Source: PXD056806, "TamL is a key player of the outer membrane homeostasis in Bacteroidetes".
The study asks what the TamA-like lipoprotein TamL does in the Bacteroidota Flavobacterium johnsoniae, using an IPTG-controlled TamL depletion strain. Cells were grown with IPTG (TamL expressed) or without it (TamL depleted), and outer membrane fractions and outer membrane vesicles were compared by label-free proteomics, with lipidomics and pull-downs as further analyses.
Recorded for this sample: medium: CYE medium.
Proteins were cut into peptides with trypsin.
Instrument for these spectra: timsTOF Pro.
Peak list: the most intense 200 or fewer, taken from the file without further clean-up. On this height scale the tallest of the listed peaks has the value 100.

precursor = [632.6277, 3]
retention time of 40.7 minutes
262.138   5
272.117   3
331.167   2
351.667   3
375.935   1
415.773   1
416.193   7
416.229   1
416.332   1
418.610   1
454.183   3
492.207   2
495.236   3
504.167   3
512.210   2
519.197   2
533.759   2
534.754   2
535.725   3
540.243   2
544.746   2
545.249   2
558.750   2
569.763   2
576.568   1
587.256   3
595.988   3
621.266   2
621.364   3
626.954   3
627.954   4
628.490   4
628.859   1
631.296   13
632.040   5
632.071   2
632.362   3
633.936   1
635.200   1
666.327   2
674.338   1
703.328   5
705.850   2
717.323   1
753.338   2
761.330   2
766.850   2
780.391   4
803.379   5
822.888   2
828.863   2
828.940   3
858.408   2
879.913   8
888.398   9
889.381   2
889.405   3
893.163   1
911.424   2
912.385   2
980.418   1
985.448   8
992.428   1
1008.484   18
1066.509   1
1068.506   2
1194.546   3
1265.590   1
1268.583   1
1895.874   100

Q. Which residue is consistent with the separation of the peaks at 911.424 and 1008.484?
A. Subtraction gives 97.060, which matches the residue mass of proline (P) (97.053).

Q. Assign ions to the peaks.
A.
- 262.138: y(2)
- 351.667: b(6)++
- 416.193: b(7)++
- 558.750: b(10)++
- 587.256: b(11)++
- 626.954: p-NH3+++
- 761.330: b(14)++
- 780.391: y(7)
- 822.888: y(15)++
- 879.913: y(16)++
- 888.398: b(8)
- 889.405: b(8) iso1
- 911.424: y(8)
- 985.448: b(9)
- 1008.484: y(9)
- 1194.546: y(11)
- 1265.590: y(12)
- 1895.874: p

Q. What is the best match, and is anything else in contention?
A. HNLEHAEGPMGFSNLDK - very strong, 99%

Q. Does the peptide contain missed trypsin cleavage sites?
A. The peptide contains none.

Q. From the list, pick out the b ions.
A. b6, b7, b8, b9, b10, b11 and b14.

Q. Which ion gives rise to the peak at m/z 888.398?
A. m/z 888.398 is assigned as b(8), that is, the first 8 residues (HNLEHAEG), charge 1+.

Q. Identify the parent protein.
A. GTP cyclohydrolase (SAMN05444388_105167, A0A1M5NY42), residues 115 to 131 (shared; other genes: 1).